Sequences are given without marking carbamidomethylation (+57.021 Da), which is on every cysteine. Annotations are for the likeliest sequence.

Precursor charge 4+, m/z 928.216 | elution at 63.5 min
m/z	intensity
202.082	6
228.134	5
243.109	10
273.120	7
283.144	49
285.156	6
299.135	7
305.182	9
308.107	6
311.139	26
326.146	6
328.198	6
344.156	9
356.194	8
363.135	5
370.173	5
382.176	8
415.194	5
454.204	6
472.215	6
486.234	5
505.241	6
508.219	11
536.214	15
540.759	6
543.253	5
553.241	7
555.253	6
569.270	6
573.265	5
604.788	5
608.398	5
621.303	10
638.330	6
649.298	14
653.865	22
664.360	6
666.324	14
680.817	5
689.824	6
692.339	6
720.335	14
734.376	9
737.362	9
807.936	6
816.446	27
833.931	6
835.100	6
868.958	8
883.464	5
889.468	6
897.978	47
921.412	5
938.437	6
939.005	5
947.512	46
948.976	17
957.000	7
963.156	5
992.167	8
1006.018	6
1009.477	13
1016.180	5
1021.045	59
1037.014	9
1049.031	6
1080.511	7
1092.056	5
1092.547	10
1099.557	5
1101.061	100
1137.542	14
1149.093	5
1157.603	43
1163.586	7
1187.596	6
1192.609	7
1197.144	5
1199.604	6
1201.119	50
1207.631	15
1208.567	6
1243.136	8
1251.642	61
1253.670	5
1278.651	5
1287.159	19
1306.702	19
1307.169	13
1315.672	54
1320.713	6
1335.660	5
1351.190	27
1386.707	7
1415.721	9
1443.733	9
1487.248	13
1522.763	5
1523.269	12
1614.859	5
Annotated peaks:
| m/z | ion |
|---|---|
| 305.182 | y(3) +TGK |
| 653.865 | y(12)^2 |
| 816.446 | y(15)^2 +PLD |
| 897.978 | y(16)^2 +Y |
| 947.512 | y(17)^2 +V |
| 1021.045 | y(18)^2 +F |
| 1101.061 | y(19)^2 +C |
| 734.376 | y(19)^3 |
| 1157.603 | y(20)^2 +L |
| 1201.119 | y(21)^2 +S |
| 1251.642 | y(22)^2 +T |
| 1287.159 | y(23)^2 +A |
| 1315.672 | y(24)^2 +G |
| 1351.190 | y(25)^2 +A |
| 1386.707 | y(26)^2 +A |
| 1443.733 | y(28)^2 +GG |
| 1487.248 | y(29)^2 +S |
| 1522.763 | y(30)^2 +A |
| 311.139 | b(2) +YF |
| 382.176 | b(3) +A |
| 553.241 | b(5) +GN |
| 666.324 | b(6) +L |
| 737.362 | b(7) +A |
| 938.437 | b(10) +SGG |
| 1009.477 | b(11) +A |
| 1080.511 | b(12) +A |
| 1137.542 | b(13) +G |
| 1208.567 | b(14) +A |
| 1614.859 | y(15)-NH3 |
| 807.936 | y(15)-NH3^2 |
| 889.468 | y(16)-NH3^2 |
| 939.005 | y(17)-NH3^2 |
| 1092.056 | y(19)-H2O^2 |
| 1092.547 | y(19)-NH3^2 |
| 1149.093 | y(20)-NH3^2 |
| 1192.609 | y(21)-NH3^2 |
| 1243.136 | y(22)-NH3^2 |
| 1278.651 | y(23)-NH3^2 |
| 1307.169 | y(24)-NH3^2 |
| 536.214 | b(5)-NH3 |
| 649.298 | b(6)-NH3 |
| 720.335 | b(7)-NH3 |
| 921.412 | b(10)-NH3 |
| 283.144 | a(2) |
| 638.330 | a(6) |
| 202.082 | internal SGG |
| 228.134 | internal NL |
| 243.109 | internal AGN |
| 273.120 | internal ASGG |
| 285.156 | internal GNL |
| 308.107 | internal CF |
| 356.194 | internal AGNL |
| 508.219 | internal SLCF |
| 1523.269 | y(30)^2+i |
Candidates: {"YFAGNLASGGAAGATSLCFVYPLDFARTRLAADTGK": 0.99}
Modifications: only the fixed ones; Molecular formula: C166H253N45O50S; Monoisotopic mass: 3708.8359 Da; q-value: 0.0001; Species: Drosophila melanogaster; Stretches of unproven order: Y1-F2, G4-N5, P22-D24, F25-D33, T34-K36

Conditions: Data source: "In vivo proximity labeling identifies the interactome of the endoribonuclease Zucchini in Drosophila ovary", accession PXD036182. Sample species: Drosophila melanogaster. The sample: material: ovary; genotype: transgenic Zucchini-TurboID; treatment: bait: Zucchini-TurboID; extract: streptavidin-enriched biotinylated peptides. Proteins were digested with trypsin. Acquisition: HCD on Orbitrap Eclipse.